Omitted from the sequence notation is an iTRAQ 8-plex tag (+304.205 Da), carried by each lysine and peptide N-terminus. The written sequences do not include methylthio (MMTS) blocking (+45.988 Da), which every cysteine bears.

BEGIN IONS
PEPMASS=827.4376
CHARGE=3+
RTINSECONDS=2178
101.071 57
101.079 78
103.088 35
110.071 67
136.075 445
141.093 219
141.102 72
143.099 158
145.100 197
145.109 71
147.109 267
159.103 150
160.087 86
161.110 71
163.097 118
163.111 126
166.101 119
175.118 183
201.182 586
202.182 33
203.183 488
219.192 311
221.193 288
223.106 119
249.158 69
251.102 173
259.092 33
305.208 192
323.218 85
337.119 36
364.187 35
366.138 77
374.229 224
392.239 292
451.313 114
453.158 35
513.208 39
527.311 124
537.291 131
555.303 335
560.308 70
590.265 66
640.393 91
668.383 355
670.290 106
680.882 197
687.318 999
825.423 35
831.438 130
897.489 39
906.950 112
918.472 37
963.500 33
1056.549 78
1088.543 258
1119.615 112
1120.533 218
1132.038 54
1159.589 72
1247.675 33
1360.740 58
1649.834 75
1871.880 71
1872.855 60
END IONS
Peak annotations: 101.071 imm. Q, 136.075 imm. Y, 175.118 y1, 223.106 int(YS-28), 251.102 int(YS), 305.208 intact tag, 366.138 int(PD[Dehydrated]GN), 392.239 b1, 453.158 int(YSSD), 513.208 int(PD[Dehydrated]GNF), 527.311 a2, 537.291 b2-18, 555.303 b2, 560.308 y7^2, 590.265 y5, 640.393 a3, 668.383 b3, 670.290 y6-17, 680.882 y9^2, 687.318 y6, 825.423 y12^2, 831.438 b4, 897.489 b10^2, 906.950 y13^2, 918.472 b5, 963.500 y14^2, 1119.615 y7, 1120.533 b7, 1247.675 y8, 1360.740 y9, 1649.834 y12
Peptide call: SYIYSSDLQKPD[Dehydrated]GNFR
Assignment confidence: 0.85
Formula: C98[13C]14H170N28[15N]2O33
Precursor error: -1.9 ppm
Share of listed intensity explained: 51%
Residues the ladder does not order: S6-D7, D12-F15

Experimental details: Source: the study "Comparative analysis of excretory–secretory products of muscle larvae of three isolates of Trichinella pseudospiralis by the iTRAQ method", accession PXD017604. Sampled organism(s): Trichinella pseudospiralis. Recorded for this sample: material: excretory-secretory products of muscle larvae; time: muscle larva stage; isolates mixed: USA, Australia, Russia (2 channels each). The protein sample was treated with trypsin for digestion. What were the spectra measured on? Q Exactive.